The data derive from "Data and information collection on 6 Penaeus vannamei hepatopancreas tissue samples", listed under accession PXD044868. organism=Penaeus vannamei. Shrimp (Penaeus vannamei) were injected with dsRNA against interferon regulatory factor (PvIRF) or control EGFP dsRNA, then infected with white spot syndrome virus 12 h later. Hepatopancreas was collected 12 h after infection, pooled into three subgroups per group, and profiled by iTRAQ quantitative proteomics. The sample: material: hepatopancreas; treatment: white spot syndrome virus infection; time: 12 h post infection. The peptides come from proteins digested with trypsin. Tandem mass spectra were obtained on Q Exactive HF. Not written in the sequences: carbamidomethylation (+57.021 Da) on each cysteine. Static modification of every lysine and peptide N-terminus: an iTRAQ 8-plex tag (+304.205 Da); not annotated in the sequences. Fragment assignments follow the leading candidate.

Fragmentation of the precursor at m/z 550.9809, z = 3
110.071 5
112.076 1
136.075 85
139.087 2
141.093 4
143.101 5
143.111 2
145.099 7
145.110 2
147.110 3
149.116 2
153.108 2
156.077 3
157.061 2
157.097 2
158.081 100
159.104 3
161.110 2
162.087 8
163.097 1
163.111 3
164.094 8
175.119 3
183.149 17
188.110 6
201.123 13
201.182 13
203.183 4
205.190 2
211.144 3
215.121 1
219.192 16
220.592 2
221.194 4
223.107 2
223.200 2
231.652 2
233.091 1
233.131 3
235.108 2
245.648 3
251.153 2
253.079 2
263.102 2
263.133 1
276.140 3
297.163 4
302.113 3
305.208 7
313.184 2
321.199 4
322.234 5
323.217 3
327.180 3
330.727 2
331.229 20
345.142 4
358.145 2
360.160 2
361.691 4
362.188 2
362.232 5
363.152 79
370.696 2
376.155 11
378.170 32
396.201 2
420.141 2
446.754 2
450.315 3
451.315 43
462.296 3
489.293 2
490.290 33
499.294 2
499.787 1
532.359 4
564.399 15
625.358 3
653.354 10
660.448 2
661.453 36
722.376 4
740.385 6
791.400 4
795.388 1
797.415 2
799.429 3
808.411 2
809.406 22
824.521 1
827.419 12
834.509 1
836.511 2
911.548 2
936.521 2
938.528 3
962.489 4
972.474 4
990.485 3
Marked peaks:
mz,ion
451.315,y1 +K
564.399,y2 +I
661.453,y3 +P
331.229,y3^2+
824.521,y4 +Y
911.548,y5 +S
499.787,y6^2+ +S
362.232,b1 +G
490.290,b2 +Q
653.354,b3 +Y
740.385,b4 +S
827.419,b5 +S
990.485,b6 +Y
722.376,b4-H2O
809.406,b5-H2O
972.474,b6-H2O
462.296,a2
625.358,a3
962.489,a6
136.075,immonium Y
Leading candidate: GQYSSYPIK
Estimated confidence: 99%
Competing matches: -
Molecular formula: C62[13C]14H119N17[15N]2O21
Mass error: -1.8 ppm
Intensity explained: 39%
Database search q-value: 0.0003
Measured neutral mass: 1649.921 Da
Stretches of unproven order: none